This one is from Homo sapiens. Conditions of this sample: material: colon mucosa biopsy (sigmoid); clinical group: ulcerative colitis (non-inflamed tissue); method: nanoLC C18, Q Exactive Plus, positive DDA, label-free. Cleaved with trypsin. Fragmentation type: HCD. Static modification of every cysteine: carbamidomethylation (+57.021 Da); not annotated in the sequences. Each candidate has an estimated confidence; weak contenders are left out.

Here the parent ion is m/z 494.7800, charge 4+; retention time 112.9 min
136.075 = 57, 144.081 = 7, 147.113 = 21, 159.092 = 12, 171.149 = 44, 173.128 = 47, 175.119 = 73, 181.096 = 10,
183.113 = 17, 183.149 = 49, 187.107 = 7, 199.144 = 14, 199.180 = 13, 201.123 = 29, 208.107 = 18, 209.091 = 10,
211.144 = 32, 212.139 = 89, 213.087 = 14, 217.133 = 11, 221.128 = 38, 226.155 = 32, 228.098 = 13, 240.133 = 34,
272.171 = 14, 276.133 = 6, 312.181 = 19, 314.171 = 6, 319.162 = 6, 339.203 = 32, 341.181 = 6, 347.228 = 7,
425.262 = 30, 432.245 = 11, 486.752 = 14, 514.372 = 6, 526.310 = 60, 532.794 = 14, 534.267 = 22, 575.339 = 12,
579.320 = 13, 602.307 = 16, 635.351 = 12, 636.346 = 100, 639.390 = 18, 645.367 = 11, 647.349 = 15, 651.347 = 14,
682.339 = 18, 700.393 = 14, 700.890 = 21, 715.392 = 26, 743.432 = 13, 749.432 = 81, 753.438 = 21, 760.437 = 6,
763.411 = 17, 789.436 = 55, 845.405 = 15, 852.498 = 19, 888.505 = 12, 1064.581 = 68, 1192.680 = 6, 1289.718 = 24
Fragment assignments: 173.128 is a2; 175.119 is y1; 183.113 is b2-H2O; 201.123 is b2; 312.181 is y2; 341.181 is int KPD; 425.262 is y3; 526.310 is y4; 532.794 is y9(2+); 639.390 is y5; 645.367 is y11(2+); 651.347 is int PKPDVN; 700.890 is y12-H2O(2+); 753.438 is y6; 852.498 is y7; 888.505 is y15(2+); 1064.581 is y9; 1192.680 is y10; 1289.718 is y11
Top hit: VTFPLQ(+0.98)PKPDVNLTIHR (prob. 85%); VTFPLQPKPDVNLTIHR via the M+1 peak (prob. 10%)
Modifications: deamidation on Q6
Elemental formula: C91H146N24O25
Calculated monoisotopic mass: 1975.0891 Da
Matched intensity: 32%
From protein: von Willebrand factor A domain-containing protein 5A (VWA5A, O00534)
Location: 531-547
Organism: Homo sapiens
Measured neutral mass: 1975.091 Da
Order not fixed by the main ion series: V1-T2, F3-Q6, P9-D10